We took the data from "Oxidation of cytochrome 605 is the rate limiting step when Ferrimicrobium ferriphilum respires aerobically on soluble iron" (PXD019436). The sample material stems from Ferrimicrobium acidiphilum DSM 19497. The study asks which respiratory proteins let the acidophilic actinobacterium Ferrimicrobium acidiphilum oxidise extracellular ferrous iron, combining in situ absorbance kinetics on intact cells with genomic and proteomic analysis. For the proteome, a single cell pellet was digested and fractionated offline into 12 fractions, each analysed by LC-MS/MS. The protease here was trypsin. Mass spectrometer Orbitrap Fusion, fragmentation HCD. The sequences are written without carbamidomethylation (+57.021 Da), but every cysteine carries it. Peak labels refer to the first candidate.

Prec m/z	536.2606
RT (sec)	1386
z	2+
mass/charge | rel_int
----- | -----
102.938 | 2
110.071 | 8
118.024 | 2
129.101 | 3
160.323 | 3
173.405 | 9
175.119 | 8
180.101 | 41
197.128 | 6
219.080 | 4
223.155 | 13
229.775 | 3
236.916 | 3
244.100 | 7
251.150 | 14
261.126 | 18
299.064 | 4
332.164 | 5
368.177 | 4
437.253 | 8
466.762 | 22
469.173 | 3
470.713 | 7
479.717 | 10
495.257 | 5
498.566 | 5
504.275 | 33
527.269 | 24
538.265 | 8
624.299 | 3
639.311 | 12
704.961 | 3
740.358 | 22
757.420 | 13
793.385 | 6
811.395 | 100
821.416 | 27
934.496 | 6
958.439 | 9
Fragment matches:
y1 +R 175.119
y4 +TFD 538.265
y5 +T 639.311
y6 +T 740.358
y7 +A 811.395
y8 +M(ox) 958.439
y8++ 479.717
b2 +LM(ox) 261.126
b3 +A 332.164
y7-H2O 793.385
y8-H2O++ 470.713
b2-CH4SO 197.128
internal M(ox)A 219.080
Best match: LM(ox)ATTTFDR
Confidence: almost certain, 99%
Chemical formula: C45H74N12O16S; Monoisotopic mass: 1070.5066 Da; Error: +0.0 ppm; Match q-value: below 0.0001; Neutral mass: 1070.507 Da; Order not fixed by the main ion series: T6-D8